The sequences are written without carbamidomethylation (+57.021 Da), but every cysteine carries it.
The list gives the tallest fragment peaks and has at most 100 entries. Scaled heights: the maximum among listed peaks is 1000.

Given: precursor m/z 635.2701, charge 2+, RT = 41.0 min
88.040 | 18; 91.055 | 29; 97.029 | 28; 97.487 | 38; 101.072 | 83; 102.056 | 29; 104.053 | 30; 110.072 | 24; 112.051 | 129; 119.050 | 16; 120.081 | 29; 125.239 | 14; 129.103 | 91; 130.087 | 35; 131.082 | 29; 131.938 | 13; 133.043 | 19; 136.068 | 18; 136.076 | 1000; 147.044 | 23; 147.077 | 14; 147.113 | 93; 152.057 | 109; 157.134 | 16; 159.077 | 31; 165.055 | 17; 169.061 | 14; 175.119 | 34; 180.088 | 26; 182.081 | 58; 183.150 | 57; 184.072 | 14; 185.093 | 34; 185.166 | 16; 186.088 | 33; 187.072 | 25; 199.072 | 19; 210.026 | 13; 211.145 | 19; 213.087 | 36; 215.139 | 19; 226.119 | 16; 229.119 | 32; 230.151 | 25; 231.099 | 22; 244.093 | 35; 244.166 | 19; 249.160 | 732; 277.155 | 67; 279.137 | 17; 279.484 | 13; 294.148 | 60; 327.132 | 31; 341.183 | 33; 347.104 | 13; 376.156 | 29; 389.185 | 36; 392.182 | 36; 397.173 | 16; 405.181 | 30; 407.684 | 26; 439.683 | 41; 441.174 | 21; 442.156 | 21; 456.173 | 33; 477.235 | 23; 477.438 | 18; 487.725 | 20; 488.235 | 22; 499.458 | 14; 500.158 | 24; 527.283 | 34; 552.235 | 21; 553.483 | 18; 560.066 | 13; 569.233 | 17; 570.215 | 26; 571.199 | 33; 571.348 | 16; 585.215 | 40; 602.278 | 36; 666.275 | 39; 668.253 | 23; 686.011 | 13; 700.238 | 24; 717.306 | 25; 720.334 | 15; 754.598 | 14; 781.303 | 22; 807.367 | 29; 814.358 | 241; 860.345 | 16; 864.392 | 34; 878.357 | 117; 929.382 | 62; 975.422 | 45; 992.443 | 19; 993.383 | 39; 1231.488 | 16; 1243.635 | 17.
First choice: YIDPDNEEM[+15.9949]K
How sure: secure, 99%
Next best: none in contention
Calculated mass: 1268.5231 Da
Matched intensity: 65%
Bond coverage: 7 of 9
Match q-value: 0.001
Peptide ends: one end was not made by the enzyme
Order taken from the database: Y1-I2
Ion assignments: 88.040 Imm-D; 102.056 Imm-E; 104.053 Imm-M; 129.103 y1-H2O+; 130.087 y1-NH3+; 136.076 Imm-Y; 147.113 y1+; 185.093 internal DP-CO; 213.087 internal DP; 229.119 internal ID; 230.151 y2-CH4SO+; 244.093 internal NE; 249.160 a2+; 277.155 b2+; 294.148 y2+; 327.132 internal PDN; 392.182 b3+; 405.181 y3-H2O+; 407.684 y7-CH4SO++; 439.683 y7++; 442.156 internal DPDN; 456.173 internal PDNE; 488.235 y4-CH4SO+; 552.235 y4+; 585.215 internal PDNEE; 602.278 y5-CH4SO+; 666.275 y5+; 717.306 y6-CH4SO+; 781.303 y6+; 814.358 y7-CH4SO+; 860.345 y7-H2O+; 878.357 y7+; 929.382 y8-CH4SO+; 993.383 y8+

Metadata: Recorded for this sample: organism: Montipora capitata; material: coral tissue and skeletal matrix. Proteolysis was carried out with trypsin. Note that the data were acquired on Q Exactive with HCD fragmentation.